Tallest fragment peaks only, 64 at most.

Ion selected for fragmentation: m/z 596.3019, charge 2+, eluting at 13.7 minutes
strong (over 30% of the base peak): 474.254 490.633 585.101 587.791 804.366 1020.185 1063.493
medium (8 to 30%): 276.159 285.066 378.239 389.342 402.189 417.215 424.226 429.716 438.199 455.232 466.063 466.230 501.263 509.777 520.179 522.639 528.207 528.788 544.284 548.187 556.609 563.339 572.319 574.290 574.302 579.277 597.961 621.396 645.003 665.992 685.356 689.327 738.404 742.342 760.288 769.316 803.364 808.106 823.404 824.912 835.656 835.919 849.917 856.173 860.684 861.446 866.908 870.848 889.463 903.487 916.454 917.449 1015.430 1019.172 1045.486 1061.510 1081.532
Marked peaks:
* 587.791 = p-NH3 2+
* 1063.493 = y10
* 455.232 = b5
* 276.159 = y2
* 466.230 = y8-H2O 2+
* 1045.486 = b10
* 803.364 = b8
* 916.454 = b9
* 438.199 = b5-NH3
* 402.189 = b8 2+
* 689.327 = b7
Match: KGGPDFSNLEK
How sure: 95%
Mods: none
Elemental formula: C52H82N14O18
Protein match: NudC domain-containing protein 2 (Nudcd2, Q9CQ48)
Organism: Mus musculus
Observed mass: 1190.589 Da

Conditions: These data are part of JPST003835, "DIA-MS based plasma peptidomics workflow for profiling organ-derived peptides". The sample derives from Mus musculus. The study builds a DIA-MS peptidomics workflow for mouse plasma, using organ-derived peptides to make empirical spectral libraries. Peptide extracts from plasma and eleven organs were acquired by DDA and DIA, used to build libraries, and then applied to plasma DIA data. The sample: material: kidney; extract: endogenous peptide extract. Proteolytic digestion was not part of the sample preparation. MS used: timsTOF HT.